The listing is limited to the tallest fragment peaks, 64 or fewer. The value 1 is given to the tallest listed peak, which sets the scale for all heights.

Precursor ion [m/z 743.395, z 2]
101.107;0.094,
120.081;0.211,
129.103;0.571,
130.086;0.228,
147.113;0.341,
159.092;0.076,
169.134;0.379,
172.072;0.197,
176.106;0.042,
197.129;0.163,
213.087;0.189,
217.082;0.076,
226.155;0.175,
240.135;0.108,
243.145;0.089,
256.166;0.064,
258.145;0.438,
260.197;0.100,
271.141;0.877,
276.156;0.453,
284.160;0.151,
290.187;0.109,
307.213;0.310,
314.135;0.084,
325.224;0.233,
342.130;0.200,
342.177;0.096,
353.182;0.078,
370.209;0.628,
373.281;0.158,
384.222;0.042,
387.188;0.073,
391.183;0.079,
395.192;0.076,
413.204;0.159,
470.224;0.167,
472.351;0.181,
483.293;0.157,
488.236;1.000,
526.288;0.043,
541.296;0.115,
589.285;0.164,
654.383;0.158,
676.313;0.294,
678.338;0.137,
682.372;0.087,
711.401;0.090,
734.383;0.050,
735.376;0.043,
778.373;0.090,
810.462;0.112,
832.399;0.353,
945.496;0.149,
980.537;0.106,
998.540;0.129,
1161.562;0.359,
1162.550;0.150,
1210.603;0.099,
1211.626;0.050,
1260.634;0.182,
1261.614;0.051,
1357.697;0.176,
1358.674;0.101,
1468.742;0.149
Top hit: KPVSELGVSTPDEK (firm, 99%)
Mods: none
Formula: C64H108N16O24
Monoisotopic mass: 1484.7722 Da
Matched intensity: 65%
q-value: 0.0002
Protein match: Oligopeptide ABC transporter substrate-bindingprotein (TPE_2092, S6A4N0)
Residues whose order the peaks leave open: S4-E5
Assignments: a1+ at 101.107, y1-H2O+ at 129.103, y1-NH3+ at 130.086, y1+ at 147.113, internal-PV-CO at 169.134, internal-PV at 197.129, internal-PD at 213.087, internal-SE at 217.082, b2+ at 226.155, y2-H2O+ at 258.145, y2+ at 276.156, internal-PVS at 284.160, b3-H2O+ at 307.213, internal-TPD at 314.135, b3+ at 325.224, internal-PDE at 342.130, internal-SELG at 387.188, y3+ at 391.183, internal-PVSE at 413.204, y4-H2O+ at 470.224, y4+ at 488.236, internal-PVSEL at 526.288, b5+ at 541.296, y5+ at 589.285, b6+ at 654.383, y6+ at 676.313, b7+ at 711.401, prec-H2O++ at 734.383, b8+ at 810.462, y8+ at 832.399, y9+ at 945.496, b10-H2O+ at 980.537, b10+ at 998.540, y11+ at 1161.562, y12+ at 1260.634, y13+ at 1357.697

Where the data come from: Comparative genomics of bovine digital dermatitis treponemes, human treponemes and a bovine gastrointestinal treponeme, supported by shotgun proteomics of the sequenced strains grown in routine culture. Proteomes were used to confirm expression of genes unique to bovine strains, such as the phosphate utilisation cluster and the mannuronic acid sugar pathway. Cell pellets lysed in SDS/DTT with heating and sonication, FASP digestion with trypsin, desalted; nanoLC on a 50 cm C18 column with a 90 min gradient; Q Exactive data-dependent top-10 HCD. Experimental condition: organism: Treponema pedis; material: cell pellet. The protein sample was treated with trypsin for digestion. Instrument = Q Exactive.